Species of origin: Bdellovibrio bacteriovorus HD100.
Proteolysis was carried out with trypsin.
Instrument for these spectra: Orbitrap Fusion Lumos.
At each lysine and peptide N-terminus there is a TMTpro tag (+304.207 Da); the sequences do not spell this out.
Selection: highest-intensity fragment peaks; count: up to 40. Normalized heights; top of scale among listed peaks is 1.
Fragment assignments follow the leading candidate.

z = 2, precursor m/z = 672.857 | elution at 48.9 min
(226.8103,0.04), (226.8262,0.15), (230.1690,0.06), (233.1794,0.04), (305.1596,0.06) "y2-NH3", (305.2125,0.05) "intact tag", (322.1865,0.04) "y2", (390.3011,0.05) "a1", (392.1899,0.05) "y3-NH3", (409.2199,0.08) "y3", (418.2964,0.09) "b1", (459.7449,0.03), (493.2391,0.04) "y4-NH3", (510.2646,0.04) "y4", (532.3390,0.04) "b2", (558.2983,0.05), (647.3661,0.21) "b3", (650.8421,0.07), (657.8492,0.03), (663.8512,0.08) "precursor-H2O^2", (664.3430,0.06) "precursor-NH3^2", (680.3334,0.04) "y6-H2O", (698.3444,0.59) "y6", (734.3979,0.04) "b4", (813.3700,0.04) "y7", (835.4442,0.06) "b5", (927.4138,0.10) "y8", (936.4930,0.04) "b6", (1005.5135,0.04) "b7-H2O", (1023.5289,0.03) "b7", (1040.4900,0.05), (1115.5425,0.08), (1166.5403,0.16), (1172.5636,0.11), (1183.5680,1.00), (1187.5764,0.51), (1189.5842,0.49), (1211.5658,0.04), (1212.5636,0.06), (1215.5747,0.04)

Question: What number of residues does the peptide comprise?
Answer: A total of 9 residues.

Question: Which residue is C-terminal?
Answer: That is arginine (R).

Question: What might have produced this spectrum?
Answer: LNDSTTSFR (confidence 99%)

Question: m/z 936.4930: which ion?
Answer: At m/z 936.4930 the ion is b6, which denotes the first 6 residues (LNDSTT), charge 1+.

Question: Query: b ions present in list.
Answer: b1, b2, b3, b4, b5, b6 and b7.